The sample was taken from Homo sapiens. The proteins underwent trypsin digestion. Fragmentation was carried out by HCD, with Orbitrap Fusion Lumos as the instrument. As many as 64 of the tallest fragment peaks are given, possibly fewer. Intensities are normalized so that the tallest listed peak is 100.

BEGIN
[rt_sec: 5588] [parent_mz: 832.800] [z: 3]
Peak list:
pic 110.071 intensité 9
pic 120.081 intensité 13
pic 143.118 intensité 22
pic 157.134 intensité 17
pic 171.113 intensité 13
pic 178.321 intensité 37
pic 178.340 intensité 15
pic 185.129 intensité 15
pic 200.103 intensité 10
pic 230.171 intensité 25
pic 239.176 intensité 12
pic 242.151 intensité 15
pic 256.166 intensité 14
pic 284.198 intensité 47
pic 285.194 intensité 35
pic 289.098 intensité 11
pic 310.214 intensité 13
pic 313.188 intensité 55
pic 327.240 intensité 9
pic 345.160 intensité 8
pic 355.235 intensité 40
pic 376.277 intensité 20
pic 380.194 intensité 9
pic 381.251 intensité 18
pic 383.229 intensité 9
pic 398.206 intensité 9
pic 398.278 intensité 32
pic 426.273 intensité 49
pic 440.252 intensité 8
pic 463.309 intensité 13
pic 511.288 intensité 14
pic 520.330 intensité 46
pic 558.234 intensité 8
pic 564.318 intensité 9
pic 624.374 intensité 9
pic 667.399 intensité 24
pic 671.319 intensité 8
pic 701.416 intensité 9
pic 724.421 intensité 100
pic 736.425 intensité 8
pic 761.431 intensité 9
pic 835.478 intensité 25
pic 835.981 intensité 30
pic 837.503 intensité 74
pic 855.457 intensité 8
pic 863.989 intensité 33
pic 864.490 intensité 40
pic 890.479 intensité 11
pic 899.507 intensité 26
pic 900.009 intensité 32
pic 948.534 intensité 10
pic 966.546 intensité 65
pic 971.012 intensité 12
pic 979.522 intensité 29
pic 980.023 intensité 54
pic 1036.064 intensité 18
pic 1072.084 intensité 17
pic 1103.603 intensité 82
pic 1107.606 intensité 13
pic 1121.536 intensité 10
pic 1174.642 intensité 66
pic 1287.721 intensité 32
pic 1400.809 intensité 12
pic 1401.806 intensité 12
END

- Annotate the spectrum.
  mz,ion
724.42,y5
1103.60,y8
837.50,y6
1174.64,y9
966.55,y7
980.02,b20-H2O(2+)
426.27,b5
284.20,b3
520.33,y3
355.24,b4
864.49,y15(2+) iso1
863.99,y15(2+)
1287.72,y10
900.01,y16(2+) iso1
398.28,a5
835.98,y14(2+) iso1
979.52,y17(2+)
899.51,y16(2+)
230.17,cleaved tag
835.48,y14(2+)
667.40,y4
143.12,a2
376.28,y1
1036.06,y18(2+)
157.13,int. IA-CO
185.13,int. IA
256.17,int. IAA
171.11,b2
463.31,y2
120.08,imm. F
1401.81,y11 iso1
1400.81,y11
971.01,y17-NH3(2+)
289.10,int. C(cam)AG
948.53,y7-H2O
383.23,int. PTAL
327.24,a4
380.19,int. HEI
110.07,imm. H
736.43,y12(2+)
345.16,int. AIC(cam)

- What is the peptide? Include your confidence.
  GLIAAIC(cam)AGPTALLAHEIGFGSK(tmt)
Probability correct: 0.99

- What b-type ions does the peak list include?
  b2, b3, b4 and b5.